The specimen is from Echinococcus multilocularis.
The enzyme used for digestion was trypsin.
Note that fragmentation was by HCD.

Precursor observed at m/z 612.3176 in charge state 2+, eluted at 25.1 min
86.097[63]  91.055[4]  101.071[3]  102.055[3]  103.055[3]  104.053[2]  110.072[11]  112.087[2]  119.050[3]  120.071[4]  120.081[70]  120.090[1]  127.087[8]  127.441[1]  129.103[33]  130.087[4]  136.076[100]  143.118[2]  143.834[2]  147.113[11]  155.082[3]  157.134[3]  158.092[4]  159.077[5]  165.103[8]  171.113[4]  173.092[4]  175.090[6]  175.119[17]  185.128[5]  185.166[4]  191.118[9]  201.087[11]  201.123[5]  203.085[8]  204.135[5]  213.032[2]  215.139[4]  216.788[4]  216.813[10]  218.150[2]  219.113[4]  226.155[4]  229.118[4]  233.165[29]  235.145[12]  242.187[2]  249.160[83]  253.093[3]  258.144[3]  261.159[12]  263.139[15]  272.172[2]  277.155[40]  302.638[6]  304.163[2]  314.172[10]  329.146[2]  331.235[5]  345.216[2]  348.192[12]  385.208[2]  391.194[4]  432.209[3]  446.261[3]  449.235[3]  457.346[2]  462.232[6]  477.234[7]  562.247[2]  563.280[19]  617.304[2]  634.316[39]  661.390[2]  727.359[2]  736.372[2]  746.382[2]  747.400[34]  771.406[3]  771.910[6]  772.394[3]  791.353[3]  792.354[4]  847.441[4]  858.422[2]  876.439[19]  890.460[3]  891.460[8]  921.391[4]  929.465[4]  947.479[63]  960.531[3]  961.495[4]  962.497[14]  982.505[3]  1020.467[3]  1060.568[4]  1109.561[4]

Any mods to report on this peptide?
No, none to report.

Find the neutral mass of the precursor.
Mass (neutral) 1222.621 Da, computed as (m/z − 1.00728) × 2.

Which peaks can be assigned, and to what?
175.119 = y1 +R | 304.163 = y2 +E | 391.194 = y3 +S | 462.232 = y4 +A | 563.280 = y5 +T | 634.316 = y6 +A | 747.400 = y7 +I | 876.439 = y8 +E | 947.479 = y9 +A | 1060.568 = y10 +L | 277.155 = b2 +YL | 348.192 = b3 +A | 477.234 = b4 +E | 158.092 = y1-17 | 929.465 = y9-18 | 249.160 = a2 | 155.082 = int AT-18 | 157.134 = int LA-28 | 159.077 = int AS | 173.092 = int AT | 185.128 = int LA | 201.087 = int AE | 314.172 = int LAE | 385.208 = int AEIA | 86.097 = imm. L/I | 102.055 = imm. E | 112.087 = imm. R-17 | 136.076 = imm. Y

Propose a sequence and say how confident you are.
{"YLAEIATASER": 0.99}
Likely also present: IFAGSSNVDLAK (2+, m/z 611.33): 147.113 = y1 | 218.150 = y2 | 261.159 = b2 | 331.235 = y3 | 446.261 = y4 | 890.460 = y9 | 961.495 = y10